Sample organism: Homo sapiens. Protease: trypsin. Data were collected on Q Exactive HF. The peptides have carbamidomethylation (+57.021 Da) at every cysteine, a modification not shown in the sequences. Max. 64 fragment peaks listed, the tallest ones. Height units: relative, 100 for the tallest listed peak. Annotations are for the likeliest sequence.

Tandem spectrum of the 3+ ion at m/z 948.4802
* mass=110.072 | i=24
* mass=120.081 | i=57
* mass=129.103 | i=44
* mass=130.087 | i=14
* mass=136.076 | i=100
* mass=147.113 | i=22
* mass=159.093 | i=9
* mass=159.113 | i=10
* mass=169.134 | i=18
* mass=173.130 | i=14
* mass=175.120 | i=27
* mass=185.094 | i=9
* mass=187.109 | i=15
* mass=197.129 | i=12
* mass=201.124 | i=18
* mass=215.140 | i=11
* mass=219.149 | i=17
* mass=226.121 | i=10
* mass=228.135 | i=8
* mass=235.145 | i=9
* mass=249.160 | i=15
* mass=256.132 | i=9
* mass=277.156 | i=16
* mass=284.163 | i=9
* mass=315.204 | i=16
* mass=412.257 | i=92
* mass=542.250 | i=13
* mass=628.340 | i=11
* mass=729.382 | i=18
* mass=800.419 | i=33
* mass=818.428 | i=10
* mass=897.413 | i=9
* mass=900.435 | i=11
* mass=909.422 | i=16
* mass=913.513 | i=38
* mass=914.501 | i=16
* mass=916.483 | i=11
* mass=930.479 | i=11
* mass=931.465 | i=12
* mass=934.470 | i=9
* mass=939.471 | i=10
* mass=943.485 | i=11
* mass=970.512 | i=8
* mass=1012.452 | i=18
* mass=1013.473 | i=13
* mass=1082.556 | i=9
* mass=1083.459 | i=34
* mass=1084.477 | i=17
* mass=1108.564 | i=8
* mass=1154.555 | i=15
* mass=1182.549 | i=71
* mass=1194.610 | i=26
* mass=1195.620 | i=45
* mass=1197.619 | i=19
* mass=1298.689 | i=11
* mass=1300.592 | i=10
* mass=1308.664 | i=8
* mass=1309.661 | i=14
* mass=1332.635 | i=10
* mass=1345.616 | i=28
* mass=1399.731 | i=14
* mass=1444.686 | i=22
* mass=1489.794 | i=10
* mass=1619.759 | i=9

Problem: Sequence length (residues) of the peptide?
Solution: Number of residues: 26.

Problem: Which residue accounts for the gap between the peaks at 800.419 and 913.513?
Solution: For a gap of 113.094, the match is leucine or isoleucine (L/I), with residue mass 113.084.

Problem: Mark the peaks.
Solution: imm. F at 120.081; y1-H2O at 129.103; y1-NH3 at 130.087; imm. Y at 136.076; y1 at 147.113; y2-NH3 at 201.124; y3 at 315.204; y4 at 412.257; b9++ at 542.250; y6 at 628.340; y7 at 729.382; y8 at 800.419; b7 at 897.413; b16++ at 909.422; y9 at 913.513; y18++ at 916.483; b8 at 1012.452; b9 at 1083.459; b20++ at 1108.564; a10 at 1154.555; b10 at 1182.549; y13 at 1298.689; b11 at 1345.616; y14 at 1399.731; b12 at 1444.686

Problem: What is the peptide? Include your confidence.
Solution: FYDRSDIDAVYVTTNGIIATSEPPAK - 99%